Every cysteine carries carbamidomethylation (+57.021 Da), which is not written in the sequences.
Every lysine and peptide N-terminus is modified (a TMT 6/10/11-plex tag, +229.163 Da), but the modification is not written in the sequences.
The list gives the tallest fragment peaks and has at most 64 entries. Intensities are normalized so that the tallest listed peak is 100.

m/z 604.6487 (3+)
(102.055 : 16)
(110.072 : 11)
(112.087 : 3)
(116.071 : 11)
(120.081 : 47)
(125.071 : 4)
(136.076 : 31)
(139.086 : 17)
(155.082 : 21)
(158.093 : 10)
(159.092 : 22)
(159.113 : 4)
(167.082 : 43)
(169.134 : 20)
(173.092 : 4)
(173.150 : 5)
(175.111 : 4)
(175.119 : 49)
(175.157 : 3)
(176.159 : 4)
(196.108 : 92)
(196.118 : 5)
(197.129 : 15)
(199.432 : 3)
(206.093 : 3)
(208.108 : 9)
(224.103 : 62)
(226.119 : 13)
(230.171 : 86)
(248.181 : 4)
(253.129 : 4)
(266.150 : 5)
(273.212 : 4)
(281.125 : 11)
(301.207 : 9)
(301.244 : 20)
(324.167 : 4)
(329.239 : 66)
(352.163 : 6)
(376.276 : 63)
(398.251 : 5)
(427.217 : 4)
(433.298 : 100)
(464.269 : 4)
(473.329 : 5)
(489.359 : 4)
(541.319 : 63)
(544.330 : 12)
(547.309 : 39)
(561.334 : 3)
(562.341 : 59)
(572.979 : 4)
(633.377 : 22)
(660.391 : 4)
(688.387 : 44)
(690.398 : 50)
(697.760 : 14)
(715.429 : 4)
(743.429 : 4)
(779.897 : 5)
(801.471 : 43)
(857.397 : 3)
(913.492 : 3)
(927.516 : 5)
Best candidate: VPDFLGS[Phospho]PGAEGK [confident, 99%]
Modified residues: phosphorylation on S7
Molecular formula: C73[13C]8H129N16[15N]2O26P
Bonds covered: 9 of 12
Protein: Intraflagellar transport protein 140 homolog (IFT140, Q96RY7)
Organism: Homo sapiens
Precursor neutral mass: 1810.924 Da
Order not fixed by the main ion series: P2-D3, G6-P8
Peak assignments:
(102.055 : 16) immonium E
(110.072 : 11) ?
(112.087 : 3) ?
(116.071 : 11) ?
(120.081 : 47) immonium F
(125.071 : 4) ?
(136.076 : 31) ?
(139.086 : 17) ?
(155.082 : 21) int(PG)
(158.093 : 10) ?
(159.092 : 22) ?
(159.113 : 4) ?
(167.082 : 43) ?
(169.134 : 20) ?
(173.092 : 4) ?
(173.150 : 5) ?
(175.111 : 4) ?
(175.119 : 49) ?
(175.157 : 3) ?
(176.159 : 4) ?
(196.108 : 92) ?
(196.118 : 5) ?
(197.129 : 15) ?
(199.432 : 3) ?
(206.093 : 3) ?
(208.108 : 9) ?
(224.103 : 62) ?
(226.119 : 13) int(PGA)
(230.171 : 86) cleaved tag
(248.181 : 4) ?
(253.129 : 4) ?
(266.150 : 5) ?
(273.212 : 4) ?
(281.125 : 11) ?
(301.207 : 9) ?
(301.244 : 20) a1
(324.167 : 4) ?
(329.239 : 66) b1
(352.163 : 6) ?
(376.276 : 63) y1
(398.251 : 5) ?
(427.217 : 4) ?
(433.298 : 100) y2
(464.269 : 4) ?
(473.329 : 5) ?
(489.359 : 4) ?
(541.319 : 63) b3
(544.330 : 12) y3-H2O
(547.309 : 39) ?
(561.334 : 3) ?
(562.341 : 59) y3
(572.979 : 4) ?
(633.377 : 22) y4
(660.391 : 4) a4
(688.387 : 44) b4
(690.398 : 50) y5
(697.760 : 14) ?
(715.429 : 4) ?
(743.429 : 4) ?
(779.897 : 5) ?
(801.471 : 43) b5
(857.397 : 3) ?
(913.492 : 3) y8-H3PO4
(927.516 : 5) b7-H3PO4

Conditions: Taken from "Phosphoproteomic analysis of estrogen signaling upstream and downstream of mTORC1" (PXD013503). Species of origin: Homo sapiens. Sample conditions: strain: MCF-7; material: cells; mixed conditions: estrogen; estrogen plus rapamycin. The mass spectrometer used for acquisition was Q Exactive.